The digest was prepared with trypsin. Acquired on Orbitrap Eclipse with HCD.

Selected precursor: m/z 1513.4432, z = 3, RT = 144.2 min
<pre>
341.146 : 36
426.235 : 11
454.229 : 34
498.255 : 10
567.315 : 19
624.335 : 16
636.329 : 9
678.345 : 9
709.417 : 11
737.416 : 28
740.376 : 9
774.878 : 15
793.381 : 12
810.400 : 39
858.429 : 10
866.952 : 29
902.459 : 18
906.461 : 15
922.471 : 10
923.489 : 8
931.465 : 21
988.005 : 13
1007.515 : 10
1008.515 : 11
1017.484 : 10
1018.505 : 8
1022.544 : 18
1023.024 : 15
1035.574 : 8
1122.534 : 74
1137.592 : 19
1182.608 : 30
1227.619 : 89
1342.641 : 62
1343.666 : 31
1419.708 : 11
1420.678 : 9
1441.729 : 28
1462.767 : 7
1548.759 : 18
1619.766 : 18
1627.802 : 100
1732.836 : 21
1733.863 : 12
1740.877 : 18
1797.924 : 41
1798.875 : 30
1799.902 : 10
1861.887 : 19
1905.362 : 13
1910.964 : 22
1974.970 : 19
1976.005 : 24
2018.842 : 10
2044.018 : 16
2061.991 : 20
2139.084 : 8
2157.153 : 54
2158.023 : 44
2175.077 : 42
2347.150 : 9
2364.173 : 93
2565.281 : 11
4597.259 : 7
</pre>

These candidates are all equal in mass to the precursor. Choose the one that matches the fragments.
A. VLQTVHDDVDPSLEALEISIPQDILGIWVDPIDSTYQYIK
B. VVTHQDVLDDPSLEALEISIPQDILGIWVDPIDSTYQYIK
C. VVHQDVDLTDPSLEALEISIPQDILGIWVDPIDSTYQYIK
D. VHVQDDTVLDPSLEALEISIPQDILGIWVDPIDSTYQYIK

C, that is, VVHQDVDLTDPSLEALEISIPQDILGIWVDPIDSTYQYIK.

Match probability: 99%
What each peak is:
ion	m/z
y13	1627.802
y20	2364.173
y10	1227.619
b10	1122.534
y11	1342.641
b20	2175.077
y15	1797.924
b15²⁺	810.400
int. PQD	341.146
int. IPQD	454.229
y20²⁺	1182.608
b16²⁺	866.952
y12	1441.729
y16	1910.964
b17²⁺	931.465
b17	1861.887
int. PQDIL	567.315
b18	1974.970
b15	1619.766
b14	1548.759
y14	1740.877
y7	902.459
int. PQDILG	624.335
b19-H2O	2044.018
b19-NH3²⁺	1023.024
b8	906.461
b14²⁺	774.878
b18²⁺	988.005
b7	793.381
b13	1419.708
int. SIPQ	426.235
b9 13C	1008.515
b9	1007.515
y8	1017.484
b16-NH3²⁺	858.429
b17-H2O²⁺	922.471
int. PSLEA	498.255
y20-NH3	2347.150
b6	678.345
y18	2139.084